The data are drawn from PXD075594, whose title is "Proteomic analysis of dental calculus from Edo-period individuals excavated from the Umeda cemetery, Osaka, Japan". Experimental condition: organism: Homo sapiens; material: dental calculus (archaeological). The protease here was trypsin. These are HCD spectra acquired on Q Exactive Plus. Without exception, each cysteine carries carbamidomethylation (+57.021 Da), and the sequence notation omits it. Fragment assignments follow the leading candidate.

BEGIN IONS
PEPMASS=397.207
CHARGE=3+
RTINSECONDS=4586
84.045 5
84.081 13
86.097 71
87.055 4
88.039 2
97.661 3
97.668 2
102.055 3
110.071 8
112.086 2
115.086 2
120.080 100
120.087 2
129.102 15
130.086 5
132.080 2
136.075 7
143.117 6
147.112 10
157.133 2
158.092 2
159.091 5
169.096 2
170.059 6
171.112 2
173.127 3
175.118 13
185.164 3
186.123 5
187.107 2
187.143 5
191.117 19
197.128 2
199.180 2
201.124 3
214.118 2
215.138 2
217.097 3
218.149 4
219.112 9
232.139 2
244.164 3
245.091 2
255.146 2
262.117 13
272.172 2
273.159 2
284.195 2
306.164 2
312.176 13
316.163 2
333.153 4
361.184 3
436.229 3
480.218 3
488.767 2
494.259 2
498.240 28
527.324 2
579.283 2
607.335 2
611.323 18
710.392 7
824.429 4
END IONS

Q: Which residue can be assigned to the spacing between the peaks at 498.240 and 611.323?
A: The interval measures 113.083 and matches leucine or isoleucine (L/I), residue mass 113.084.

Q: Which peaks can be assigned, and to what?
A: 175.118 [y_1+ +R], 312.176 [y_2+ +H], 498.240 [y_4+ +GE], 611.323 [y_5+ +I], 306.164 [y_5++], 710.392 [y_6+ +V], 824.429 [y_7+ +N], 219.112 [b_2+ +FA], 480.218 [b_4+ +FN], 158.092 [y_1-NH3+], 191.117 [a_2+], 143.117 [IG-CO internal], 171.112 [IG internal], 186.123 [NV-CO internal], 214.118 [NV internal], 262.117 [FN internal], 333.153 [AFN internal], 361.184 [FNV internal], 84.045 [imm(E-H2O)], 86.097 [imm(L/I)], 87.055 [imm(N)], 102.055 [imm(E)], 110.071 [imm(H)], 112.086 [imm(R-NH3)], 120.080 [imm(F)]

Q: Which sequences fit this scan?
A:
#1 FAFNVIGEHR: 99%